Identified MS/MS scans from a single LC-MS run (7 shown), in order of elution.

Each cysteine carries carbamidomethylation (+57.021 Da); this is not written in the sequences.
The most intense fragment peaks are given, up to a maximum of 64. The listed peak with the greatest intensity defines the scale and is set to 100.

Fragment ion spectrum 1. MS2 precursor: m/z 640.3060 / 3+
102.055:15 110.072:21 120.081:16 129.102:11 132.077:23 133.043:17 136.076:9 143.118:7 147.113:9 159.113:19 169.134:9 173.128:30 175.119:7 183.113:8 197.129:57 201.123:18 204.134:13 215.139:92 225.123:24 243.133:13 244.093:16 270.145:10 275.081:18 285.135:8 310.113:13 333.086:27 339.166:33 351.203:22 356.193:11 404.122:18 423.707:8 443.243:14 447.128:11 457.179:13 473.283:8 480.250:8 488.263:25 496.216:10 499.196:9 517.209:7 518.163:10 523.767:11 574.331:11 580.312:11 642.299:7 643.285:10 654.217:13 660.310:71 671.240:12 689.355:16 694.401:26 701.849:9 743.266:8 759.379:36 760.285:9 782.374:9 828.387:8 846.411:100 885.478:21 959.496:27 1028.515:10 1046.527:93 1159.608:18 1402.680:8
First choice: ELNCGDAISLSVGDHFGK, probability 0.99
Ion assignments:
102.055 15 a1
110.072 21 H immonium
120.081 16 F immonium
129.102 11 y1-H2O
132.077 23 ?
133.043 17 C(cam) immonium
136.076 9 ?
143.118 7 ?
147.113 9 y1
159.113 19 ?
169.134 9 ?
173.128 30 internal-IS-CO
175.119 7 ?
183.113 8 internal-IS-H2O
197.129 57 ?
201.123 18 internal-IS
204.134 13 y2
215.139 92 a2
225.123 24 b2-H2O
243.133 13 b2
244.093 16 internal-GDA
270.145 10 ?
275.081 18 internal-NC
285.135 8 internal-HF
310.113 13 internal-GDH
333.086 27 internal-CGD
339.166 33 b3-H2O
351.203 22 y3
356.193 11 ?
404.122 18 internal-CGDA
423.707 8 y8(2+)
443.243 14 ?
447.128 11 internal-NCGD
457.179 13 ?
473.283 8 ?
480.250 8 y9(2+)
488.263 25 y4
496.216 10 ?
499.196 9 b4-H2O
517.209 7 b4
518.163 10 ?
523.767 11 y10(2+)
574.331 11 ?
580.312 11 y11(2+)
642.299 7 y6-H2O
643.285 10 y6-NH3
654.217 13 ?
660.310 71 y6
671.240 12 b6-H2O
689.355 16 ?
694.401 26 ?
701.849 9 y14(2+)
743.266 8 b7-NH3
759.379 36 y7
760.285 9 b7
782.374 9 ?
828.387 8 ?
846.411 100 y8
885.478 21 ?
959.496 27 y9
1028.515 10 y10-H2O
1046.527 93 y10
1159.608 18 y11
1402.680 8 y14

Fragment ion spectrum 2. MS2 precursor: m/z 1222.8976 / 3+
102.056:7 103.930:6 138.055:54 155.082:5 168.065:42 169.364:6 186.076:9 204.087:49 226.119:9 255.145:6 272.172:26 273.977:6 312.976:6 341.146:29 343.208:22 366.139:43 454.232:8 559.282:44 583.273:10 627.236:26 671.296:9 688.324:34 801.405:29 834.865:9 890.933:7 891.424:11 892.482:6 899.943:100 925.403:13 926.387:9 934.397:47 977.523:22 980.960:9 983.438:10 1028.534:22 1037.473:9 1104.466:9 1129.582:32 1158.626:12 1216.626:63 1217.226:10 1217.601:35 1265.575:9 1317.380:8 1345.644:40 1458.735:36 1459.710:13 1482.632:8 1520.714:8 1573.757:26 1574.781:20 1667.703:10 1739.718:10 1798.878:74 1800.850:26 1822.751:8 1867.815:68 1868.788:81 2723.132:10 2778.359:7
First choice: GPGGNEDGPQKLDSEADAEPQDLESTNLLESEAPR picked at isotope +1, probability 0.90
Ion assignments:
102.056 7 E immonium
103.930 6 ?
138.055 54 ?
155.082 5 b2
168.065 42 ?
169.364 6 ?
186.076 9 ?
204.087 49 ?
226.119 9 internal-PQ
255.145 6 y2-NH3
272.172 26 y2
273.977 6 ?
312.976 6 ?
341.146 29 internal-PQD
343.208 22 y3
366.139 43 b5-NH3
454.232 8 ?
559.282 44 y5
583.273 10 internal-PQDLE
627.236 26 b7
671.296 9 y6-NH3
688.324 34 y6
801.405 29 y7
834.865 9 ?
890.933 7 y16-H2O(2+)
891.424 11 y16-NH3(2+)
892.482 6 ?
899.943 100 y16(2+)
925.403 13 b19-H2O(2+)
926.387 9 ?
934.397 47 b19(2+)
977.523 22 ?
980.960 9 ?
983.438 10 ?
1028.534 22 y9
1037.473 9 b11
1104.466 9 b22(2+)
1129.582 32 y10
1158.626 12 ?
1216.626 63 y11
1217.226 10 ?
1217.601 35 ?
1265.575 9 b13
1317.380 8 ?
1345.644 40 y12
1458.735 36 y13
1459.710 13 ?
1482.632 8 ?
1520.714 8 ?
1573.757 26 y14
1574.781 20 ?
1667.703 10 b17
1739.718 10 ?
1798.878 74 y16
1800.850 26 ?
1822.751 8 ?
1867.815 68 ?
1868.788 81 ?
2723.132 10 ?
2778.359 7 ?

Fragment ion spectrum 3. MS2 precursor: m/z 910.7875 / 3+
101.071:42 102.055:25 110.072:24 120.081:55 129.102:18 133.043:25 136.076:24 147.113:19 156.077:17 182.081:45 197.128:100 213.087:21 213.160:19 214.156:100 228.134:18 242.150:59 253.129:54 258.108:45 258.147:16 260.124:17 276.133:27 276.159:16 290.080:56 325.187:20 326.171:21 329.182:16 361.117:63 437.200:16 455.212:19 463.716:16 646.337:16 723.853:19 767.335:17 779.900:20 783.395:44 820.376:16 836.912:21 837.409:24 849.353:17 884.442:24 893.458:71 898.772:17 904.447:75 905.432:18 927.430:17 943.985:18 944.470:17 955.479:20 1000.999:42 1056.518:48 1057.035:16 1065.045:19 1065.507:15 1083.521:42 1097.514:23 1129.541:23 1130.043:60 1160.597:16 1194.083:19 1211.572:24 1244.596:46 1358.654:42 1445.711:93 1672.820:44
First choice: QLTEEQNTLNISFQQATHQLEEK picked at isotope +1, probability 0.90
Ion assignments:
101.071 42 a1
102.055 25 E immonium
110.072 24 H immonium
120.081 55 F immonium
129.102 18 y1-H2O
133.043 25 ?
136.076 24 ?
147.113 19 y1
156.077 17 ?
182.081 45 ?
197.128 100 ?
213.087 21 ?
213.160 19 ?
214.156 100 a2
228.134 18 internal-LN
242.150 59 b2
253.129 54 ?
258.108 45 internal-EQ
258.147 16 y2-H2O
260.124 17 ?
276.133 27 internal-FQ
276.159 16 y2
290.080 56 ?
325.187 20 b3-H2O
326.171 21 b3-NH3
329.182 16 internal-NTL
361.117 63 ?
437.200 16 ?
455.212 19 b4-NH3
463.716 16 ?
646.337 16 y5
723.853 19 ?
767.335 17 ?
779.900 20 y13(2+)
783.395 44 y6
820.376 16 ?
836.912 21 y14(2+)
837.409 24 y14(2+) iso1
849.353 17 ?
884.442 24 y7
893.458 71 y15(2+)
898.772 17 ?
904.447 75 parent-H2O(3+)
905.432 18 ?
927.430 17 ?
943.985 18 y16(2+)
944.470 17 ?
955.479 20 y8
1000.999 42 y17(2+)
1056.518 48 y18-NH3(2+)
1057.035 16 ?
1065.045 19 y18(2+)
1065.507 15 ?
1083.521 42 ?
1097.514 23 b19-H2O(2+)
1129.541 23 y19(2+)
1130.043 60 y19(2+) iso1
1160.597 16 ?
1194.083 19 y20(2+)
1211.572 24 ?
1244.596 46 y21(2+)
1358.654 42 y11
1445.711 93 y12
1672.820 44 y14

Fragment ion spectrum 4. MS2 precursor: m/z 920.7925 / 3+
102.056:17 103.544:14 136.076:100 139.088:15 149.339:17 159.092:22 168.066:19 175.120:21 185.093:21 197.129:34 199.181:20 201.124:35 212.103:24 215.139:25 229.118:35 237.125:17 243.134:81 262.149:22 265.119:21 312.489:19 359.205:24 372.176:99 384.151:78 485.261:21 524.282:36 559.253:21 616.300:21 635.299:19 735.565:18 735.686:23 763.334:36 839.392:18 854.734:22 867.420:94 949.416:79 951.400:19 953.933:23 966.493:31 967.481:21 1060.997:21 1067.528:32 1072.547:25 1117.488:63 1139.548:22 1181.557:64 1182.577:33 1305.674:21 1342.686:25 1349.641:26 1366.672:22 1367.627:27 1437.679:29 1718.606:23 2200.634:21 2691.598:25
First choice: IEEIMPNGDPLLAGQNTVDEVYVSR picked at isotope +1, probability 0.85
Ion assignments:
102.056 17 E immonium
103.544 14 ?
136.076 100 Y immonium
139.088 15 ?
149.339 17 ?
159.092 22 ?
168.066 19 ?
175.120 21 y1
185.093 21 ?
197.129 34 ?
199.181 20 ?
201.124 35 internal-TV
212.103 24 internal-PN
215.139 25 a2
229.118 35 internal-EV
237.125 17 ?
243.134 81 b2
262.149 22 y2
265.119 21 ?
312.489 19 ?
359.205 24 ?
372.176 99 b3
384.151 78 internal-PNGD
485.261 21 b4
524.282 36 y4
559.253 21 ?
616.300 21 b5
635.299 19 ?
735.565 18 ?
735.686 23 ?
763.334 36 ?
839.392 18 ?
854.734 22 ?
867.420 94 y7
949.416 79 ?
951.400 19 ?
953.933 23 ?
966.493 31 y8
967.481 21 ?
1060.997 21 ?
1067.528 32 y9
1072.547 25 y20(2+)
1117.488 63 ?
1139.548 22 ?
1181.557 64 y10
1182.577 33 ?
1305.674 21 ?
1342.686 25 ?
1349.641 26 y12-NH3
1366.672 22 y12
1367.627 27 ?
1437.679 29 y13
1718.606 23 ?
2200.634 21 ?
2691.598 25 ?

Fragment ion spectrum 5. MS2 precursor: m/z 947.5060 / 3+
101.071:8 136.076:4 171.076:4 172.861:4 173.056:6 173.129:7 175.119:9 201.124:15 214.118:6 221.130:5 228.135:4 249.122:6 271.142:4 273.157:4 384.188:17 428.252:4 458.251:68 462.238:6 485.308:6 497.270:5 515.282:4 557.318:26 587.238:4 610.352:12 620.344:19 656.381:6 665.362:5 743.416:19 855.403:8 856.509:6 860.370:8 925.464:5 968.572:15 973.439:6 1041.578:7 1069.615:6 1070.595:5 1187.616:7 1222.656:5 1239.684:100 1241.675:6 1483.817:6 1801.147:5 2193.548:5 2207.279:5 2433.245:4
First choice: TVVNTITGSTNVGDQLPTGQLSVVPWR picked at isotope +1, probability 0.90
Ion assignments:
101.071 8 Q immonium
136.076 4 ?
171.076 4 ?
172.861 4 ?
173.056 6 internal-GD
173.129 7 a2
175.119 9 y1
201.124 15 b2
214.118 6 internal-VN
221.130 5 ?
228.135 4 ?
249.122 6 ?
271.142 4 internal-NVG
273.157 4 ?
384.188 17 internal-PTGQ
428.252 4 internal-VNTI
458.251 68 y3
462.238 6 ?
485.308 6 ?
497.270 5 b5-H2O
515.282 4 b5
557.318 26 y4
587.238 4 ?
610.352 12 b6-H2O
620.344 19 y11(2+)
656.381 6 y5
665.362 5 ?
743.416 19 y6
855.403 8 ?
856.509 6 y7
860.370 8 ?
925.464 5 ?
968.572 15 ?
973.439 6 ?
1041.578 7 y9
1069.615 6 ?
1070.595 5 ?
1187.616 7 b12
1222.656 5 y11-NH3
1239.684 100 y11
1241.675 6 ?
1483.817 6 ?
1801.147 5 ?
2193.548 5 ?
2207.279 5 ?
2433.245 4 ?

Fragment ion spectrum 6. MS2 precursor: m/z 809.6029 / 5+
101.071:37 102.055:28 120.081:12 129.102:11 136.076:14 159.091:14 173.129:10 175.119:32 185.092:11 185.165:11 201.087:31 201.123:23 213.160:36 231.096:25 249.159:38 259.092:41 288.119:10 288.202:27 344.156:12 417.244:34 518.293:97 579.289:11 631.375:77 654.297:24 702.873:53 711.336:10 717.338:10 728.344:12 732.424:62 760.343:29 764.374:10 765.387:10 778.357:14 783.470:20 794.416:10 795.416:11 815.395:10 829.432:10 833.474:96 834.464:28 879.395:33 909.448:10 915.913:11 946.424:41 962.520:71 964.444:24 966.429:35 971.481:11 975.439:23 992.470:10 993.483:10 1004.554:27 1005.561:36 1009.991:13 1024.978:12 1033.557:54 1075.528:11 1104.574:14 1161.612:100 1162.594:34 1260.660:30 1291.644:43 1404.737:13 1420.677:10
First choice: EELDKYWSQQIEESTTVVTTQSAEVGAAETTLTELR picked at isotope +1, probability 0.90
Ion assignments:
101.071 37 Q immonium
102.055 28 a1
120.081 12 ?
129.102 11 ?
136.076 14 Y immonium
159.091 14 W immonium
173.129 10 internal-TV-CO
175.119 32 y1
185.092 11 ?
185.165 11 ?
201.087 31 internal-AE
201.123 23 internal-TV
213.160 36 ?
231.096 25 a2
249.159 38 ?
259.092 41 b2
288.119 10 internal-SAE
288.202 27 y2
344.156 12 internal-SQQ
417.244 34 y3
518.293 97 y4
579.289 11 ?
631.375 77 y5
654.297 24 b10(2+)
702.873 53 ?
711.336 10 ?
717.338 10 ?
728.344 12 ?
732.424 62 y6
760.343 29 b6-H2O
764.374 10 ?
765.387 10 y15-H2O(2+)
778.357 14 b6
783.470 20 ?
794.416 10 ?
795.416 11 ?
815.395 10 ?
829.432 10 y16-H2O(2+)
833.474 96 y7
834.464 28 ?
879.395 33 ?
909.448 10 ?
915.913 11 ?
946.424 41 b7-H2O
962.520 71 y8
964.444 24 b7
966.429 35 ?
971.481 11 ?
975.439 23 b16-H2O(2+)
992.470 10 ?
993.483 10 ?
1004.554 27 ?
1005.561 36 ?
1009.991 13 ?
1024.978 12 b17-H2O(2+)
1033.557 54 y9
1075.528 11 ?
1104.574 14 y10
1161.612 100 y11
1162.594 34 ?
1260.660 30 y12
1291.644 43 ?
1404.737 13 ?
1420.677 10 b11

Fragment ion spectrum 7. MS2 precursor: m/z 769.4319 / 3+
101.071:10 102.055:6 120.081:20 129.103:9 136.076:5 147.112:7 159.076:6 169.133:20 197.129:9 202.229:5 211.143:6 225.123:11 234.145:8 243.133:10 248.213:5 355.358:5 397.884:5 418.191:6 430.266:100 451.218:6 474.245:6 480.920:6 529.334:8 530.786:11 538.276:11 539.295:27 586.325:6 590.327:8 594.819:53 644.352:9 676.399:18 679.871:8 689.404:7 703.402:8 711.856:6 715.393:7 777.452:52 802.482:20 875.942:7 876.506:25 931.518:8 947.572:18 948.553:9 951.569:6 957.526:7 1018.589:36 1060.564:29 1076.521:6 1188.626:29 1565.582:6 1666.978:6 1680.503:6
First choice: LPLEHLVEEQVAAVTFVPVSK picked at isotope +1, probability 0.90
Ion assignments:
101.071 10 Q immonium
102.055 6 E immonium
120.081 20 F immonium
129.103 9 y1-H2O
136.076 5 ?
147.112 7 y1
159.076 6 ?
169.133 20 internal-VP-CO
197.129 9 internal-VP
202.229 5 ?
211.143 6 b2
225.123 11 internal-LE-H2O
234.145 8 y2
243.133 10 internal-LE
248.213 5 ?
355.358 5 ?
397.884 5 ?
418.191 6 ?
430.266 100 y4
451.218 6 ?
474.245 6 ?
480.920 6 ?
529.334 8 y5
530.786 11 b9(2+)
538.276 11 ?
539.295 27 ?
586.325 6 ?
590.327 8 b5
594.819 53 b10(2+)
644.352 9 b11(2+)
676.399 18 y6
679.871 8 b12(2+)
689.404 7 ?
703.402 8 b6
711.856 6 ?
715.393 7 b13(2+)
777.452 52 y7
802.482 20 b7
875.942 7 ?
876.506 25 y8
931.518 8 b8
947.572 18 ?
948.553 9 ?
951.569 6 ?
957.526 7 ?
1018.589 36 y10
1060.564 29 b9
1076.521 6 ?
1188.626 29 b10
1565.582 6 ?
1666.978 6 ?
1680.503 6 ?

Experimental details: organism=Homo sapiens. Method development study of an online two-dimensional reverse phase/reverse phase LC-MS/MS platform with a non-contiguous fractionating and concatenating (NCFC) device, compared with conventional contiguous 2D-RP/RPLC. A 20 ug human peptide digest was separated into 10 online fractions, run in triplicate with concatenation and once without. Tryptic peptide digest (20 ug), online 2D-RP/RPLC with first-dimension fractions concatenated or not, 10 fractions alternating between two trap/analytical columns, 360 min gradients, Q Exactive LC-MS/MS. Peptides were generated by digestion with trypsin. Fragmentation used: HCD.